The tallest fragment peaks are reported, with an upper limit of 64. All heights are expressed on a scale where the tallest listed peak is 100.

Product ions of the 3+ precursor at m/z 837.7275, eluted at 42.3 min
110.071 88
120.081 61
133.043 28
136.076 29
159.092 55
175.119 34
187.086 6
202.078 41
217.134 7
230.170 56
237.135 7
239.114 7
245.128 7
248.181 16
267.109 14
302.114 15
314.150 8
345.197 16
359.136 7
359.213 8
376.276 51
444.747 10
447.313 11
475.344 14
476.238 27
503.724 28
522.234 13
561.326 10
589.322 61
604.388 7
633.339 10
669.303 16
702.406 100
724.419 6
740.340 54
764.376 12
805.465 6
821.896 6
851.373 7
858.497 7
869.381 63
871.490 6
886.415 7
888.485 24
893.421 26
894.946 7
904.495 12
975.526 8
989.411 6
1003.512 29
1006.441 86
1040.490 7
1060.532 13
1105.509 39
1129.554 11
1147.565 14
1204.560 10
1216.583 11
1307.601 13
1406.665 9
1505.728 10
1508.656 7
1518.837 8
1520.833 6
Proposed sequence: (+229.16)-DMILWDGSC(+57.02)VVHEAFSMER - 99%
Modifications: a TMT 6/10/11-plex tag on the N-terminus and carbamidomethylation on C9; Calculated monoisotopic mass: 2510.1595 Da; Mass error: +0.5 ppm; Intensity explained: 75%; Cleavages seen: 16 of 18; Neutral mass: 2510.161 Da
Peak labels: 175.119 [y1], 522.234 [y4], 669.303 [y5], 740.340 [y6], 869.381 [y7], 1006.441 [y8], 503.724 [y8++], 1105.509 [y9], 1508.656 [y13], 345.197 [b1], 476.238 [b2], 589.322 [b3], 702.406 [b4], 888.485 [b5], 1003.512 [b6], 1060.532 [b7], 1147.565 [b8], 1307.601 [b9], 1406.665 [b10], 1505.728 [b11], 821.896 [b12++], 886.415 [b13++], 851.373 [y7-H2O], 989.411 [y8-NH3], 1129.554 [b8-H2O], 561.326 [a3], 237.135 [internal VH], 239.114 [internal HE-CO], 267.109 [internal HE], 302.114 [internal WD], 359.136 [internal WDG], 110.071 [H immonium], 120.081 [F immonium], 133.043 [C(cam) immonium], 159.092 [W immonium], 230.170 [intact tag]

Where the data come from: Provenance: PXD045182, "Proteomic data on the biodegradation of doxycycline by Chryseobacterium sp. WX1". Derived from Chryseobacterium sp. P567. Recorded for this sample: strain: WX1; material: cells; time: 24 h; medium: doxycycline degradation medium. The digesting enzyme was trypsin. Acquired on Orbitrap Exploris 480 with HCD.